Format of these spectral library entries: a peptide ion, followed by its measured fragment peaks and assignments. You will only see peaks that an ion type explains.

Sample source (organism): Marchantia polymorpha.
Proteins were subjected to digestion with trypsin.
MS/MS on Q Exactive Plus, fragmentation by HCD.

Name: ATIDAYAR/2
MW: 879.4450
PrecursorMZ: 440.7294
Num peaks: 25
136.075 8 Y immonium
145.097 33 a2
155.081 8 b2-H2O
158.092 3 y1-NH3
173.092 28 b2
175.118 15 y1
187.143 21 int. TI-CO
197.128 12 int. TI-H2O
201.122 8 int. ID-CO
215.138 11 int. TI
229.117 5 int. ID
235.107 2 int. AY
246.155 5 y2
268.165 7 b3-H2O
300.154 3 int. IDA
350.133 3 int. DAY
392.190 4 y3-NH3
409.218 15 y3
421.167 2 int. DAYA
431.721 3 prec-H2O^2
480.255 56 y4
578.255 4 y5-NH3
595.281 100 y5
708.364 57 y6
809.412 4 y7
Probability correct: 0.99

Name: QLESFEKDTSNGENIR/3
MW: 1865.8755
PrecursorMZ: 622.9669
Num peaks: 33
101.071 31 a1
102.055 42 E immonium
120.081 48 F immonium
175.119 61 y1
200.139 17 int. NI-CO
214.155 45 a2
224.139 24 b2-H2O
225.123 17 b2-NH3
228.134 27 int. NI
242.150 20 b2
288.202 14 y2
354.166 15 b3-NH3
402.245 29 y3
441.200 15 b4-NH3
480.225 16 b8-H2O^2
558.760 16 y10-NH3^2
567.279 31 y10^2
588.308 52 y5
605.287 18 b5
616.961 100 prec-H2O^3
631.806 16 y11^2
684.337 14 y6-H2O
702.351 52 y6
705.333 25 y12^2
739.851 18 y13-H2O^2
748.846 40 y13^2
789.381 47 y7
804.364 19 y14-H2O^2
813.370 44 y14^2
873.392 14 y8-NH3
890.425 28 y8
960.432 15 b8-NH3
1005.451 43 y9
Probability correct: 0.99